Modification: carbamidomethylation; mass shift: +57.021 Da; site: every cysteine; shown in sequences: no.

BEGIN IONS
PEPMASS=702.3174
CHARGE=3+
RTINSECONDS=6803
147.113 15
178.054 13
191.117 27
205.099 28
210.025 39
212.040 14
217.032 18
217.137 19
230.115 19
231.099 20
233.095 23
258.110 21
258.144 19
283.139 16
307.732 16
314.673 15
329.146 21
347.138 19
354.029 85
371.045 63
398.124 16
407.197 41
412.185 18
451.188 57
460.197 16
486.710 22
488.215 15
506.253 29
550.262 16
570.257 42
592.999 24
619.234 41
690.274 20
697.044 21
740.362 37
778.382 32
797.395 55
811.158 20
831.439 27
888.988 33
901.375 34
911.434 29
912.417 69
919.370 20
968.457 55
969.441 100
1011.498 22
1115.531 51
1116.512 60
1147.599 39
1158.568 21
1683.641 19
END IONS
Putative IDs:
* MTEQEAQTAFGNGGLYMEK, near certain, 99%
Mods: none
Chemical formula: C89H137N23O32S2
Monoisotopic mass: 2103.9241 Da
Error: +3.0 ppm
Share of listed intensity explained: 33%
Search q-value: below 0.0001
Identified fragments:
147.113	y1
407.197	y3
570.257	y4
740.362	y6
797.395	y7
911.434	y8
968.457	y9
1115.531	y10
233.095	b2
619.234	b5
690.274	b6
919.370	b8
258.144	y2-H2O
901.375	b8-H2O
205.099	a2
329.146	int. QEA

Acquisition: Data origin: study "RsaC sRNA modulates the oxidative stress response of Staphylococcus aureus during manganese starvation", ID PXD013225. The sample under study is from Staphylococcus aureus. Conditions of this sample: material: cytoplasmic proteins; method: label-free nanoLC-MS/MS. Protease used: trypsin.